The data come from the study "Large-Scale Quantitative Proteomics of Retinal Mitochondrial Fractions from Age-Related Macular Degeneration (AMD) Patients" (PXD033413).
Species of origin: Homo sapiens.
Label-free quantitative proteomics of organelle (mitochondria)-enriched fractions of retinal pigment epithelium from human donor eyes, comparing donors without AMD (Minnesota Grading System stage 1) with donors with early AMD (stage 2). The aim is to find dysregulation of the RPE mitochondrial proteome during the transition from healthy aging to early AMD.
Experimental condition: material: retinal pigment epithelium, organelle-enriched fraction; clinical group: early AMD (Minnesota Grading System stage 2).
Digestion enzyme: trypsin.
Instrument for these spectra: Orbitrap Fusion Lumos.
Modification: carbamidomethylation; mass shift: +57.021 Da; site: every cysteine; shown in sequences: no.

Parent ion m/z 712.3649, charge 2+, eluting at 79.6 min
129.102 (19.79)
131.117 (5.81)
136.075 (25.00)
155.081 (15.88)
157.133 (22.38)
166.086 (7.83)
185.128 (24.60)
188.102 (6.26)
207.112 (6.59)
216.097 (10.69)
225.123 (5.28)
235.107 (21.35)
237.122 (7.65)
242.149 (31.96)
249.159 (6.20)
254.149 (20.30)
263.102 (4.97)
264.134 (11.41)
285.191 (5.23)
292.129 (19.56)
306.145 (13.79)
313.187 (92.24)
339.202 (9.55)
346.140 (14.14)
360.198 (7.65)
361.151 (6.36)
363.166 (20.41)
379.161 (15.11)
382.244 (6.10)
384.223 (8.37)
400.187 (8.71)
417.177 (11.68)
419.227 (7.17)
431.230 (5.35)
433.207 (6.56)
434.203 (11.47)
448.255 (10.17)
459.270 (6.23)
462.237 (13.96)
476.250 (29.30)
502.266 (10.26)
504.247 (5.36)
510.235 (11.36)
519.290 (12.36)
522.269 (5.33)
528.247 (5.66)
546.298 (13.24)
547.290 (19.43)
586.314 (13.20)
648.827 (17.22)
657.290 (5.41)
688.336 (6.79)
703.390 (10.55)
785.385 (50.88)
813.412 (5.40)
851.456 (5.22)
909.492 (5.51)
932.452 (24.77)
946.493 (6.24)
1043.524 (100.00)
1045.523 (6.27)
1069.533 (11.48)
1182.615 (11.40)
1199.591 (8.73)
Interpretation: AGPNGTLFVADAYK (0.60) or none of these (0.40)
Matched peaks: 129.102 (y1-H2O), 136.075 (Y immonium), 813.412 (y7), 1043.524 (b11)
Likely co-fragmented peptide: NTYIFPPEPSMK, charge 2, m/z 712.35; its peaks: 216.097 (b2), 379.161 (b3), 462.237 (y4), 688.336 (y6), 785.385 (y7), 932.452 (y8)